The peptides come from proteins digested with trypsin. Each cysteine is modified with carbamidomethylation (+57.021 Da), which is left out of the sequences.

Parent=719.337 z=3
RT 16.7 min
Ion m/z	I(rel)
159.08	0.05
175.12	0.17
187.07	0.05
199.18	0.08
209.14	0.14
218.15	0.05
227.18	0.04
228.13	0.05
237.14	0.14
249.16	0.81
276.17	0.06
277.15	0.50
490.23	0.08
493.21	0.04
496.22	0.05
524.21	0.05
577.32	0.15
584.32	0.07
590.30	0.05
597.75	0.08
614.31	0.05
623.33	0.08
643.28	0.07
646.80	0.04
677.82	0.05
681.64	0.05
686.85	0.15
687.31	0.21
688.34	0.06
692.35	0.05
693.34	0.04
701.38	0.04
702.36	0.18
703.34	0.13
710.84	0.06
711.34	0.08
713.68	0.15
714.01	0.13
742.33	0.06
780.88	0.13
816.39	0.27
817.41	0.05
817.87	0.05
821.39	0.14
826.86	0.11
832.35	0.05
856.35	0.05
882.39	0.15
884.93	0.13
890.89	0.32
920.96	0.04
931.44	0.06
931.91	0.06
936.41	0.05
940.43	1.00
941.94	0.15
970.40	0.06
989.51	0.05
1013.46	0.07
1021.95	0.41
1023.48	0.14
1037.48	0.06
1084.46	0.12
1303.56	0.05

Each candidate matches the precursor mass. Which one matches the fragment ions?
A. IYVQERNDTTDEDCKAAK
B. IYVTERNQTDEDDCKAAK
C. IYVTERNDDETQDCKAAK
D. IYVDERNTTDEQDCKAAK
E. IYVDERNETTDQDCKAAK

Option: A; peptide: IYVQERNDTTDEDCKAAK. Ion types: b and y; matched: 10 for A, 8 for B, 7 for C, 7 for D and 7 for E.

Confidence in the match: secure, 99%
Fragment ions: y2 = 218.15 | internal VQ = 228.13 | a2 = 249.16 | b2 = 277.15 | y5 = 577.32 | y17 3+ = 681.64 | y6 = 692.35 | y14-H2O 2+ = 817.87 | y7 = 821.39 | y14 2+ = 826.86 | y15-NH3 2+ = 882.39 | y15 2+ = 890.89 | y16-H2O 2+ = 931.44 | y16-NH3 2+ = 931.91 | y8 = 936.41 | y16 2+ = 940.43 | y17-NH3 2+ = 1013.46 | y17 2+ = 1021.95